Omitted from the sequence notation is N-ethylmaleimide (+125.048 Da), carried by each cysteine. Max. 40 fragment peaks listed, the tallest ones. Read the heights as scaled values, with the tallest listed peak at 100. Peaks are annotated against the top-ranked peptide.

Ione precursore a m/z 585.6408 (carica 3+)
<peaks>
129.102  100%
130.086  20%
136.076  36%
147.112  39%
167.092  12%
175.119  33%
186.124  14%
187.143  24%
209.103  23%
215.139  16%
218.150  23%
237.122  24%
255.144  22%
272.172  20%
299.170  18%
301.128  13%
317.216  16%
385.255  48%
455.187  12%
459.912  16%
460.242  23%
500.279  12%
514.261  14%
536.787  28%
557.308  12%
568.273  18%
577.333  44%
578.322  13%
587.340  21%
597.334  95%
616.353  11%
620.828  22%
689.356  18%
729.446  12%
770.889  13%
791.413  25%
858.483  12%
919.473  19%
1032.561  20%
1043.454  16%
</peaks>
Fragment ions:
175.12 → y_1
272.17 → y_2
385.26 → y_3
500.28 → y_4
597.33 → y_5
299.17 → y_5++
791.41 → y_7
919.47 → y_8
460.24 → y_8++
1032.56 → y_9
620.83 → y_11++
689.36 → y_12++
459.91 → y_12+++
770.89 → y_13++
514.26 → y_13+++
215.14 → b_2
255.14 → y_2-NH3
187.14 → a_2
209.10 → internal HA
301.13 → internal YH
136.08 → immonium Y
Ranking:
1. LTYHAHLQGHPDLPR (confident)
Modifications: none
Elemental formula: C79H119N25O21
Theoretical neutral mass: 1753.9012 Da
Cleavages seen: 11 of 14
Protein match: Sarcoglycan, alpha (Sgca, A0ABK0LH10)
Location: 83-97

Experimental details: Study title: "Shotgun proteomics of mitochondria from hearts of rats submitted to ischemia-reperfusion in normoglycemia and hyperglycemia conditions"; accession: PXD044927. In terms of species, the sample is from Rattus norvegicus. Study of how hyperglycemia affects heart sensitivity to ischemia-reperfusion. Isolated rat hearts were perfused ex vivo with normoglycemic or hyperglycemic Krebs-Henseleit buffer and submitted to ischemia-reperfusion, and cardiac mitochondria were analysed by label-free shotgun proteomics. Recorded for this sample: material: cardiac mitochondria; treatment: ex vivo ischemia-reperfusion; medium: hyperglycemic Krebs-Henseleit buffer. The digest was prepared with trypsin. Spectrometer: Q Exactive HF.